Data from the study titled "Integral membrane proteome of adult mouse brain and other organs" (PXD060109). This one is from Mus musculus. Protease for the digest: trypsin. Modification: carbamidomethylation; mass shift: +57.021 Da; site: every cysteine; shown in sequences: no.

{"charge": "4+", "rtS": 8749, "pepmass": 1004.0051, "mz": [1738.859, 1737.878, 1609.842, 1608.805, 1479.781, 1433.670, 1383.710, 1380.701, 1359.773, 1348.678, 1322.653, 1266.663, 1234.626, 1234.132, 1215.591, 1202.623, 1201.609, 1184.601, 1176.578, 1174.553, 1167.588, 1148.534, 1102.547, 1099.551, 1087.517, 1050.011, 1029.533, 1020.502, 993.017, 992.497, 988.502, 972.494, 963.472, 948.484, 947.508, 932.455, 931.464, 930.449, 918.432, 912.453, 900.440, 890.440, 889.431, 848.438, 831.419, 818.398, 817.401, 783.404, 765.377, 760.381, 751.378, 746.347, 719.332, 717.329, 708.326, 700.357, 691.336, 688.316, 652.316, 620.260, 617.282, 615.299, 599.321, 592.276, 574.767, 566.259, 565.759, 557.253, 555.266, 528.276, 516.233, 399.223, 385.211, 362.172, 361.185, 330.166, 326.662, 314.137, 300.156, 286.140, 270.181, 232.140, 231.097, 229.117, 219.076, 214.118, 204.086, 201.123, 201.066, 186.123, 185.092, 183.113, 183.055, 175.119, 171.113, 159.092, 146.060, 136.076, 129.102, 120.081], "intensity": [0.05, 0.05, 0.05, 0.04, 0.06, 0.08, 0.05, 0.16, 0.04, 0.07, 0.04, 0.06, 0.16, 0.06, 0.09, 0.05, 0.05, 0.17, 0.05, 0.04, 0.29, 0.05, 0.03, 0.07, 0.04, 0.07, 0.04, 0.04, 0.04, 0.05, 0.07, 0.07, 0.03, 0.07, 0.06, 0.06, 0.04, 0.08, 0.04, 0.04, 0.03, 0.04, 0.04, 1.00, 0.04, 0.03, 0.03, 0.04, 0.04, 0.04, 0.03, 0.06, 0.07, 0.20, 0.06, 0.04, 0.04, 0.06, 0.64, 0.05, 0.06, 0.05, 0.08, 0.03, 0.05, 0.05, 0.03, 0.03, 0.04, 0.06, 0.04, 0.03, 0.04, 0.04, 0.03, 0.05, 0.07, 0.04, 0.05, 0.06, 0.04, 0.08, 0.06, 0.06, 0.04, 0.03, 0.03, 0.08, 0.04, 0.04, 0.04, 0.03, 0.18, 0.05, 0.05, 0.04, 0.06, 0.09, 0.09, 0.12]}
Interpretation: W(diox)KGENVATTEVADIVGLVDFVEEVNVYGVPVPGHEGR, probability 85%
Formula: C179H274N46O59 | Theoretical neutral mass: 4011.9854 Da | Precursor error: +1.5 ppm | Intensity explained: 67% | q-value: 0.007 | Protein match: Long-chain fatty acid transport protein 2 (Slc27a2, O35488) | Location: 487-523 | Species: Mus musculus | Precursor neutral mass: 4011.991 Da | Order taken from the database: W1-V6, A7-T8, T9-E10, A12-D13, G16-L17, F20-V21, Y27-G28, G33-H34
Ion assignments: [(175.119, "y1"), (232.140, "y2"), (361.185, "y3"), (555.266, "y5"), (652.316, "y6"), (326.662, "y6^2"), (751.378, "y7"), (848.438, "y8"), (947.508, "y9"), (1167.588, "y11"), (1266.663, "y12"), (1380.701, "y13"), (1479.781, "y14"), (1608.805, "y15"), (1737.878, "y16"), (992.497, "y18^2"), (1050.011, "y19^2"), (700.357, "y19^3"), (1099.551, "y20^2"), (1184.601, "y22^2"), (1234.132, "y23^2"), (1383.710, "y26^2"), (746.347, "b6"), (918.432, "b8"), (1148.534, "b10"), (574.767, "b10^2"), (1433.670, "b13"), (717.329, "b13^2"), (831.419, "y8-17"), (565.759, "b10-18^2"), (566.259, "b10-17^2"), (615.299, "b11-18^2"), (708.326, "b13-18^2"), (890.440, "a8"), (171.113, "int. VA"), (186.123, "int. KG"), (201.123, "int. EV-28"), (214.118, "int. NV"), (229.117, "int. EV"), (231.097, "int. TE"), (270.181, "int. IVG"), (286.140, "int. VAD"), (300.156, "int. EVA"), (330.166, "int. TEV"), (362.172, "int. VDF"), (385.211, "int. DIVG"), (399.223, "int. VADI"), (120.081, "immonium F"), (136.076, "immonium Y"), (159.092, "immonium W"), (1234.626, "y23^2+i")]